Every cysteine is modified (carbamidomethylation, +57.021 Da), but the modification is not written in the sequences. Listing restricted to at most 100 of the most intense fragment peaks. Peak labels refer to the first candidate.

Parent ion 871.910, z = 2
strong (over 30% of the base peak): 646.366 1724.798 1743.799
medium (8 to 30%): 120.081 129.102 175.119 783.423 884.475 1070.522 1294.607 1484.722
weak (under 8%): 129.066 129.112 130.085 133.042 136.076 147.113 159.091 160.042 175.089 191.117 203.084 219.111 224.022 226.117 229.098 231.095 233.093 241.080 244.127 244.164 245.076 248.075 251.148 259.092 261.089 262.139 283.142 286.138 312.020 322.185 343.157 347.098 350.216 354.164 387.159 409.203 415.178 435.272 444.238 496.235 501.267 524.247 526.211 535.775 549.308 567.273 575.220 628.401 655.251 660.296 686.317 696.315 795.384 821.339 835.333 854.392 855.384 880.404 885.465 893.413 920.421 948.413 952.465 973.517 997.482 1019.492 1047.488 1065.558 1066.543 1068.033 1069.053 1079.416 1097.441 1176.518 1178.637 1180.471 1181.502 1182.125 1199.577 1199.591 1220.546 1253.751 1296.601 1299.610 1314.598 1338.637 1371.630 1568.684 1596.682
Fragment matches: 175.12 y1 +R, 322.19 y2 +F, 435.27 y3 +L, 549.31 y4 +N, 646.37 y5 +P, 783.42 y6 +H, 884.48 y7 +T, 535.78 y8++ +W, 1199.59 y9 +E, 1314.60 y10 +D, 1371.63 y11 +G, 686.32 y11++, 1484.72 y12 +L, 259.09 b2 +EE, 1097.44 b9, 1568.68 b13, 1296.60 y10-H2O, 241.08 b2-H2O, 354.16 b3-H2O, 526.21 b5-H2O, 655.25 b6-H2O, 1079.42 b9-H2O, 1176.52 b10-H2O, 231.10 a2, 286.14 internal LGD, 415.18 internal ELGD, 120.08 imm F, 129.11 imm R, 159.09 imm W
Best match: EELGDEWTHPNLFR
Confidence: very strong, 99%
Elemental formula: C78H111N21O25; Cleavages seen: 12 of 13; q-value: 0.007; Order taken from the database: none

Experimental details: Sample from Nematostella vectensis. Proteolysis was carried out with trypsin. The data come from Q Exactive. Fragments with a clear isotope pattern were recalculated as singly charged ions.